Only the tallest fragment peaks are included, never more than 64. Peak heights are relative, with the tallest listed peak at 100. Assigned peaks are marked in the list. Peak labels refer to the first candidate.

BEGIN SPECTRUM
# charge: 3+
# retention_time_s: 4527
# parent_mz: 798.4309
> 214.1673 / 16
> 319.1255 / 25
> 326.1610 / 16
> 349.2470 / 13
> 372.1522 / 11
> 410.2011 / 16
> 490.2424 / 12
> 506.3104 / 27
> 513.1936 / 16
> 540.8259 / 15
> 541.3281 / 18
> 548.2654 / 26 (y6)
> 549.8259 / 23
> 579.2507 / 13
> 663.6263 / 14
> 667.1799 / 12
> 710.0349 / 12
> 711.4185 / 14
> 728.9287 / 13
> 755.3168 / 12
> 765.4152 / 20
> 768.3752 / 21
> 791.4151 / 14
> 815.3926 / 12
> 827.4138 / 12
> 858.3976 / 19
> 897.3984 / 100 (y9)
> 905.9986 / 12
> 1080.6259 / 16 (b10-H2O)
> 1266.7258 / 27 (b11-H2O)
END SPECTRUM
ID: LPSLFLQVISWVLGEYGTADGK (60%)

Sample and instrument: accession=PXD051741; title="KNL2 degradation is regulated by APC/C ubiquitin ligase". Species of origin: Arabidopsis thaliana. The sample: extract: IgG bead affinity purification, in-gel tryptic digest. The digestion used trypsin. MS used: maXis.